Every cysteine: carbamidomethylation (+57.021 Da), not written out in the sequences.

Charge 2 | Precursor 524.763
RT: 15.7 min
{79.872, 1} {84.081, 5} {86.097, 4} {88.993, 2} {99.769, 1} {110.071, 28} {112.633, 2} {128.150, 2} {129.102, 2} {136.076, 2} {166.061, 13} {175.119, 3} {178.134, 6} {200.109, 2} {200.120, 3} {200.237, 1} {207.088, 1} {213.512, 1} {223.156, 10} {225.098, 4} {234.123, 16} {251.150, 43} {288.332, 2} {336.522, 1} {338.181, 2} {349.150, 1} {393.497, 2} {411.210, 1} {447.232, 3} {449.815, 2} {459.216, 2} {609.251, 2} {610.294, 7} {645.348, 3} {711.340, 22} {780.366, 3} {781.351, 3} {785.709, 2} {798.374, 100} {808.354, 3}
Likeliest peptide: LHSTYGQSR [confident]
Mods: none
Chemical formula: C44H69N15O15
Bond coverage: 5 of 8
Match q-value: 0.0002
Measured neutral mass: 1047.511 Da
Residues whose order the peaks leave open: L1-H2, G6-S8
Assigned peaks:
86.10  imm(L/I)
110.07  imm(H)
136.08  imm(Y)
175.12  y1+
207.09  internal HS-H2O
223.16  a2+
225.10  internal HS
251.15  b2+
338.18  b3+
349.15  internal YGQ
447.23  y4+
459.22  y8-H2O++
610.29  y5+
711.34  y6+
780.37  y7-H2O+
781.35  y7-NH3+
798.37  y7+

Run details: Organism: Schistosoma mansoni. Experimental condition: material: esophageal fragment; time: adult, 45 days after mouse infection. The protease used was trypsin.